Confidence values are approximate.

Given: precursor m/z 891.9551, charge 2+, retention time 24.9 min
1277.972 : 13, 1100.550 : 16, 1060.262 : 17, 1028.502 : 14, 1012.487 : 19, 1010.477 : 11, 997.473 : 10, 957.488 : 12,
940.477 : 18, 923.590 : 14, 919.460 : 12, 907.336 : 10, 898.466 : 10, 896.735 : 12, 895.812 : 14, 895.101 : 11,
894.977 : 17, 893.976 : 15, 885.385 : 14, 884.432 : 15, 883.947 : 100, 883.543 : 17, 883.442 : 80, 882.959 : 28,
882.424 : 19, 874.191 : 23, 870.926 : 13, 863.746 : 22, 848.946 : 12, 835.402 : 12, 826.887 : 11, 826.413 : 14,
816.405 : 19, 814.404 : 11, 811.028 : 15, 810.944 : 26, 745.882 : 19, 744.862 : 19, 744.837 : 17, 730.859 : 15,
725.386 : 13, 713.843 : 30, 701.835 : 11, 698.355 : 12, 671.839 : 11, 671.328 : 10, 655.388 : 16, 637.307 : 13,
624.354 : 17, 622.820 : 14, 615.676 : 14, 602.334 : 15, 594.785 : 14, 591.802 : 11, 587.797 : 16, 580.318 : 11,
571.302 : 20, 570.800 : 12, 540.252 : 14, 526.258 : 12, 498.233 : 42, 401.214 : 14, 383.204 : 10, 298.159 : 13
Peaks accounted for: 957.488: y7+, 383.204: b3+, 498.233: b4+, 826.413: b7+, 1012.487: b8+, 570.800: b9++, 671.328: b11++, 637.307: b5-NH3+, 882.959: precursor-H2O++, 883.442: precursor-NH3++, 883.947: precursor-NH3++ isotope
Hits:
  PREDRATWKSNYFL (fairly high, 90%)
Modified residues: none; Chemical formula: C81H119N23O23; Calculated mass: 1781.8849 Da; Bonds covered: 6 of 13; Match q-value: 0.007; Protein: Large ribosomal subunit protein uL10 (Rplp0, P14869); Protein positions: 2-15; Measured neutral mass: 1781.896 Da; Order taken from the database: P1-E3, R5-T7, S10-N11, Y12-L14

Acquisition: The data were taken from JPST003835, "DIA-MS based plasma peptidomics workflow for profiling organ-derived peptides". The sample was prepared from Mus musculus. Sample details: material: liver; extract: endogenous peptide extract. The peptides under study were measured in the absence of a protease digestion step. The mass spectrometer was timsTOF HT.